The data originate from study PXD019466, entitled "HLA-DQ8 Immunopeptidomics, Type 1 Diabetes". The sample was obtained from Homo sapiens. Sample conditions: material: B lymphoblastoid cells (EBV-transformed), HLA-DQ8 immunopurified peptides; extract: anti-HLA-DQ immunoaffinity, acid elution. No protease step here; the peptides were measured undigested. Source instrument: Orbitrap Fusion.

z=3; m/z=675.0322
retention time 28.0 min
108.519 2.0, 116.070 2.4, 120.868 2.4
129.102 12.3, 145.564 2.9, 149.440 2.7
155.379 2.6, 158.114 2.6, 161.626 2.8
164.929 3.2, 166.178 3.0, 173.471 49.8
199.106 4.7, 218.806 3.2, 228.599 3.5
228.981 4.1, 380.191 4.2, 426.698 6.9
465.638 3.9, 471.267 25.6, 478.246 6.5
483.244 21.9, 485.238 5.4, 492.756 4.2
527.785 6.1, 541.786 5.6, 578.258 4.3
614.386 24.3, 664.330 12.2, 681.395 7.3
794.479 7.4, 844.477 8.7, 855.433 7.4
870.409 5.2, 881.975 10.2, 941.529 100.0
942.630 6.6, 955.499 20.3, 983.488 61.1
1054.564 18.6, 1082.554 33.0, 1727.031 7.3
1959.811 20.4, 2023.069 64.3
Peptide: IPERAGSGSQVPTEPKKLE
Reliability: 90%
Modified residues: none
Elemental formula: C87H147N25O30
Monoisotopic mass: 2022.0746 Da
Error: +0.1 ppm
Backbone bonds with an ion: 7 of 18
Source protein: Syndecan-4 (SDC4, P31431)
Location: 89-107
Taxon: Homo sapiens
Ions assigned:
614.39 → y5
844.48 → y7
941.53 → y8
471.27 → y8++
955.50 → y18++
855.43 → b9
983.49 → b10
1082.55 → b11
541.79 → b11++
881.98 → b17++
483.24 → b10-H2O++
1054.56 → a11
2023.07 → p
199.11 → int PT
681.40 → int PTEPKK